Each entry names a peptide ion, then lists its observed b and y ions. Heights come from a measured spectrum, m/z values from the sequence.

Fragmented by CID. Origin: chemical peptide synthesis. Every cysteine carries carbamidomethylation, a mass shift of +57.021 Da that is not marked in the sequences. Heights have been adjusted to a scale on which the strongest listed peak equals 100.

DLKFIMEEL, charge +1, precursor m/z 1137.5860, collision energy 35
(357.2133 | 3)[b3] (390.1871 | 4)[y3] (504.2816 | 13)[b4] (521.2276 | 7)[y4] (617.3657 | 35)[b5] (634.3116 | 3)[y5] (748.4062 | 31)[b6] (781.3801 | 8)[y6]
(877.4488 | 52)[b7] (909.4750 | 21)[y7] (1006.4914 | 100)[b8] (1022.5591 | 43)[y8]

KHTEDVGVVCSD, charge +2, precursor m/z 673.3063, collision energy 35
(221.0768 | 3)[y2] (266.1612 | 4)[b2] (367.2088 | 2)[b3] (381.1075 | 41)[y3] (384.1878 | 1)[b7^2+] (433.7220 | 3)[b8^2+] (480.1759 | 32)[y4] (483.2562 | 8)[b9^2+]
(496.2514 | 5)[b4] (563.2715 | 46)[b10^2+] (579.2443 | 3)[y5] (606.7875 | 39)[b11^2+] (609.2588 | 1)[y11^2+] (611.2784 | 13)[b5] (636.2657 | 21)[y6] (710.3468 | 33)[b6]
(735.3342 | 13)[y7] (767.3682 | 5)[b7] (850.3611 | 6)[y8] (866.4366 | 93)[b8] (965.5051 | 100)[b9] (979.4037 | 3)[y9] (1080.4514 | 6)[y10] (1125.5358 | 10)[b10]
(1212.5677 | 1)[b11] (1217.5103 | 1)[y11]

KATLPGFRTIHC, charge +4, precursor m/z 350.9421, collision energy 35
(151.0972 | 1)[b3^2+] (179.0485 | 1)[y1] (200.1394 | 4)[b2] (207.6392 | 1)[b4^2+] (215.0994 | 1)[y3^2+] (229.4516 | 1)[y5^3+] (256.1656 | 2)[b5^2+] (284.6763 | 1)[b6^2+]
(291.1765 | 1)[b8^3+] (297.4816 | 1)[y7^3+] (301.1870 | 7)[b3] (316.1074 | 1)[y2] (329.8325 | 100)[y8^3+] (343.6738 | 1)[y5^2+] (358.2105 | 1)[b7^2+] (362.5537 | 1)[b10^3+]
(367.5272 | 1)[y9^3+] (401.2097 | 1)[y10^3+] (408.2400 | 1)[b11^3+] (414.2711 | 24)[b4] (417.2080 | 3)[y6^2+] (429.1915 | 1)[y3] (436.2610 | 1)[b8^2+] (445.7187 | 15)[y7^2+]
(486.7849 | 1)[b9^2+] (494.2451 | 64)[y8^2+] (511.3239 | 1)[b5] (530.2391 | 1)[y4] (543.3269 | 1)[b10^2+] (550.7871 | 1)[y9^2+] (568.3453 | 1)[b6] (601.3110 | 1)[y10^2+]

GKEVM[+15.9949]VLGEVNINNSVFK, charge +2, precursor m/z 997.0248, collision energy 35
(294.1812 | 4)[y2] (315.1663 | 1)[b3] (393.2496 | 3)[y3] (414.2347 | 6)[b4] (480.2469 | 6)[b9^2+] (480.2816 | 6)[y4] (561.2701 | 4)[b5] (582.3064 | 1)[y10^2+]
(594.3246 | 8)[y5] (610.8171 | 3)[y11^2+] (643.3447 | 2)[b12^2+] (660.3385 | 15)[b6] (667.3591 | 2)[y12^2+] (700.3661 | 1)[b13^2+] (708.3675 | 30)[y6] (716.8934 | 2)[y13^2+]
(757.3876 | 2)[b14^2+] (773.4226 | 37)[b7] (790.4111 | 2)[y14^2+] (821.4516 | 12)[y7] (830.4440 | 10)[b8] (839.9453 | 2)[y15^2+] (850.4378 | 4)[b16^2+] (904.4666 | 4)[y16^2+]
(923.9720 | 5)[b17^2+] (935.4945 | 50)[y8] (959.4866 | 24)[b9] (968.5140 | 7)[y17^2+] (1034.5629 | 39)[y9] (1058.5551 | 25)[b10] (1163.6055 | 18)[y10] (1172.5980 | 6)[b11]
(1220.6270 | 100)[y11] (1285.6820 | 17)[b12] (1333.7111 | 55)[y12] (1399.7250 | 4)[b13] (1432.7794 | 22)[y13] (1513.7679 | 5)[b14] (1579.8148 | 15)[y14] (1600.7999 | 3)[b15]
(1678.8833 | 7)[y15] (1699.8684 | 11)[b16] (1807.9259 | 2)[y16] (1846.9368 | 3)[b17]

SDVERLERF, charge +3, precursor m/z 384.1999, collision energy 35
(166.0863 | 1)[y1] (203.0663 | 35)[b2] (226.1186 | 1)[y3^2+] (282.6606 | 1)[y4^2+] (294.1428 | 1)[b5^2+] (302.1347 | 5)[b3] (322.1874 | 2)[y2] (350.6848 | 1)[b6^2+]
(360.7112 | 17)[y5^2+] (431.1772 | 1)[b4] (451.2299 | 3)[y3] (474.7667 | 100)[y7^2+] (493.2567 | 2)[b8^2+] (532.2802 | 50)[y8^2+] (564.3140 | 3)[y4] (587.2784 | 1)[b5]
(700.3624 | 1)[b6]

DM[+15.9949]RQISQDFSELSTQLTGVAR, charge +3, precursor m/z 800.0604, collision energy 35
(246.1561 | 8)[y2] (252.1505 | 1)[y5^2+] (263.0696 | 3)[b2] (274.1183 | 1)[b4^2+] (345.2245 | 8)[y3] (374.1763 | 2)[b6^2+] (402.2459 | 36)[y4] (419.1707 | 1)[b3]
(423.2456 | 2)[y8^2+] (438.2056 | 3)[b7^2+] (495.7191 | 1)[b8^2+] (503.2936 | 29)[y5] (523.3036 | 5)[y10^2+] (547.2293 | 3)[b4] (569.2533 | 13)[b9^2+] (612.7693 | 11)[b10^2+]
(616.3777 | 24)[y6] (631.3409 | 7)[y12^2+] (660.3134 | 14)[b5] (677.2906 | 25)[b11^2+] (733.8326 | 57)[b12^2+] (744.4363 | 24)[y7] (747.3454 | 18)[b6] (762.3887 | 22)[y14^2+]
(777.3486 | 36)[b13^2+] (826.4179 | 8)[y15^2+] (827.8725 | 11)[b14^2+] (845.4839 | 24)[y8] (875.4040 | 12)[b7] (891.9018 | 25)[b15^2+] (926.4760 | 8)[y17^2+] (932.5160 | 35)[y9]
(948.4438 | 57)[b16^2+] (990.4309 | 38)[b8] (990.5052 | 38)[y18^2+] (998.9677 | 72)[b17^2+] (1027.4784 | 28)[b18^2+] (1045.6000 | 7)[y10] (1068.5558 | 36)[y19^2+] (1077.0126 | 100)[b19^2+]
(1112.5311 | 28)[b20^2+] (1137.4994 | 4)[b9] (1142.0735 | 3)[y20^2+] (1174.6426 | 3)[y11] (1224.5314 | 3)[b10] (1261.6747 | 1)[y12] (1353.5740 | 2)[b11] (1408.7430 | 1)[y13]
(1466.6581 | 2)[b12] (1654.7377 | 1)[b14]

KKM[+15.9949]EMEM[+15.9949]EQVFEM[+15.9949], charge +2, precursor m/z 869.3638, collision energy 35
(257.1972 | 1)[b2] (295.0958 | 5)[y2] (397.1828 | 1)[b6^2+] (404.2326 | 1)[b3] (442.1642 | 24)[y3] (533.2752 | 6)[b4] (535.2218 | 2)[b8^2+] (541.2327 | 9)[y4]
(599.2510 | 5)[b9^2+] (648.7853 | 9)[b10^2+] (664.3157 | 8)[b5] (669.2913 | 11)[y5] (722.3195 | 25)[b11^2+] (786.8408 | 91)[b12^2+] (793.3583 | 23)[b6] (798.3339 | 11)[y6]
(805.3163 | 100)[y12^2+] (940.3937 | 5)[b7] (945.3693 | 8)[y7] (1069.4363 | 11)[b8] (1074.4119 | 5)[y8] (1197.4949 | 16)[b9] (1205.4523 | 4)[y9] (1296.5632 | 44)[b10]
(1334.4949 | 1)[y10] (1443.6317 | 26)[b11] (1481.5303 | 2)[y11] (1572.6743 | 3)[b12] (1609.6252 | 1)[y12]

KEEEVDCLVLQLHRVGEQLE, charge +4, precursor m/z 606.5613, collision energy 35
(194.0974 | 1)[b3^2+] (258.1448 | 1)[b2] (261.1445 | 5)[y2] (308.1529 | 1)[b5^2+] (323.1700 | 1)[y8^3+] (365.6663 | 4)[b6^2+] (387.1874 | 1)[b3] (389.2031 | 1)[y3]
(403.5509 | 1)[y10^3+] (441.2456 | 1)[y11^3+] (445.6816 | 5)[b7^2+] (474.2684 | 3)[y12^3+] (484.2514 | 1)[y8^2+] (502.2237 | 9)[b8^2+] (511.9631 | 3)[y13^3+] (516.2300 | 5)[b4]
(518.2457 | 2)[y4] (531.9362 | 1)[b13^3+] (540.7935 | 1)[y9^2+] (551.7579 | 9)[b9^2+] (565.3066 | 8)[y14^3+] (575.2672 | 2)[y5] (583.9699 | 2)[b14^3+] (603.6490 | 1)[y15^3+]
(615.2985 | 6)[b5] (636.6718 | 1)[y16^3+] (661.3647 | 35)[y11^2+] (672.3292 | 1)[b11^2+] (674.3356 | 2)[y6] (679.0141 | 5)[b17^3+] (679.6860 | 2)[y17^3+] (710.8990 | 50)[y12^2+]
(721.7003 | 100)[b18^3+] (722.7002 | 61)[y18^3+] (730.3254 | 6)[b6] (765.7144 | 3)[y19^3+] (767.4410 | 26)[y13^2+] (797.4007 | 1)[b13^2+] (830.4366 | 1)[y7] (847.4564 | 11)[y14^2+]
(875.4512 | 2)[b14^2+] (890.3560 | 5)[b7] (904.9698 | 3)[y15^2+] (924.9855 | 1)[b15^2+] (953.4962 | 1)[b16^2+] (954.5040 | 1)[y16^2+] (967.4955 | 1)[y8] (1003.4401 | 5)[b8]
(1018.0175 | 1)[b17^2+] (1019.0253 | 1)[y17^2+] (1080.5796 | 1)[y9] (1082.0468 | 1)[b18^2+] (1083.5466 | 1)[y18^2+] (1102.5085 | 1)[b9] (1148.0679 | 1)[y19^2+] (1215.5925 | 1)[b10]
(1321.7223 | 1)[y11]

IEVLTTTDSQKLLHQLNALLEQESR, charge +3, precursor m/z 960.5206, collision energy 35
(342.2024 | 15)[b3] (381.1931 | 2)[y6^2+] (391.1936 | 3)[y3] (455.2864 | 7)[b4] (473.2536 | 4)[y8^2+] (519.2521 | 6)[y4] (530.2751 | 2)[y9^2+] (556.3341 | 3)[b5]
(586.8171 | 4)[y10^2+] (608.8246 | 2)[b11^2+] (648.2947 | 21)[y5] (650.8464 | 4)[y11^2+] (657.3818 | 4)[b6] (665.3666 | 7)[b12^2+] (719.3759 | 28)[y12^2+] (758.4294 | 13)[b7]
(761.3788 | 23)[y6] (775.9179 | 10)[y13^2+] (790.4381 | 18)[b14^2+] (832.4600 | 19)[y14^2+] (854.4674 | 38)[b15^2+] (873.4564 | 17)[b8] (874.4629 | 38)[y7] (896.5074 | 32)[y15^2+]
(945.5000 | 38)[y8] (1004.0527 | 29)[y17^2+] (1059.5430 | 52)[y9] (1061.5662 | 38)[y18^2+] (1088.5470 | 9)[b10] (1112.0901 | 70)[y19^2+] (1116.6335 | 19)[b20^2+] (1162.6139 | 87)[y20^2+]
(1172.6270 | 42)[y10] (1213.1377 | 100)[y21^2+] (1216.6420 | 8)[b11] (1245.1841 | 9)[b22^2+] (1269.6797 | 59)[y22^2+] (1300.6855 | 32)[y11] (1309.7054 | 4)[b23^2+] (1329.7261 | 11)[b12]
(1353.2214 | 9)[b24^2+] (1383.7352 | 6)[y24^2+] (1437.7445 | 14)[y12] (1442.8101 | 21)[b13] (1550.8285 | 6)[y13] (1579.8690 | 4)[b14] (1663.9126 | 2)[y14] (1707.9276 | 1)[b15]
(1792.0076 | 1)[y15] (1821.0116 | 1)[b16]

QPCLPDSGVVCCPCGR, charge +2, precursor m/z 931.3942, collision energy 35
(386.1493 | 1)[b3] (499.2333 | 1)[b4] (649.2545 | 15)[y5] (711.3130 | 1)[b6] (798.3451 | 2)[b7] (809.2852 | 10)[y6] (818.8386 | 2)[y14^2+] (867.3649 | 100)[y15^2+]
(1053.5034 | 1)[b10] (1213.5341 | 4)[b11] (1373.5647 | 4)[b12] (1470.6174 | 1)[b13] (1476.6392 | 3)[y13] (1733.7227 | 12)[y15]

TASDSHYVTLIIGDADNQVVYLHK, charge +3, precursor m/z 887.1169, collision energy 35
(260.1241 | 3)[b3] (284.1717 | 14)[y2] (300.1246 | 8)[b6^2+] (330.1974 | 1)[y5^2+] (375.1510 | 8)[b4] (379.7316 | 14)[y6^2+] (397.2558 | 29)[y3] (431.1905 | 7)[b8^2+]
(443.7609 | 9)[y7^2+] (462.1831 | 12)[b5] (481.7143 | 7)[b9^2+] (500.7823 | 31)[y8^2+] (538.2563 | 22)[b10^2+] (558.2958 | 18)[y9^2+] (560.3191 | 70)[y4] (593.8144 | 28)[y10^2+]
(594.7984 | 43)[b11^2+] (599.2420 | 15)[b6] (659.3875 | 47)[y5] (679.8386 | 33)[y12^2+] (679.8512 | 33)[b13^2+] (736.3806 | 40)[y13^2+] (737.3646 | 47)[b14^2+] (758.4559 | 47)[y6]
(762.3053 | 29)[b7] (772.8832 | 19)[b15^2+] (792.9227 | 31)[y14^2+] (830.3967 | 100)[b16^2+] (861.3737 | 39)[b8] (899.9885 | 7)[y16^2+] (949.5227 | 18)[y17^2+] (951.4474 | 28)[b18^2+]
(962.4214 | 30)[b9] (1000.5574 | 73)[y8] (1000.9816 | 73)[b19^2+] (1031.0544 | 13)[y18^2+] (1075.5055 | 73)[b10] (1099.5839 | 40)[y19^2+] (1115.5844 | 51)[y9] (1132.0475 | 9)[b21^2+]
(1186.6215 | 33)[y10] (1188.5895 | 97)[b11] (1200.6133 | 26)[y21^2+] (1244.1294 | 26)[y22^2+] (1257.1190 | 30)[b23^2+] (1279.6479 | 2)[y23^2+] (1301.6484 | 50)[y11] (1301.6736 | 50)[b12]
(1358.6699 | 63)[y12] (1358.6951 | 63)[b13] (1471.7540 | 16)[y13] (1473.7220 | 15)[b14] (1544.7592 | 5)[b15] (1584.8380 | 1)[y14] (1659.7860 | 12)[b16] (1773.8290 | 1)[b17]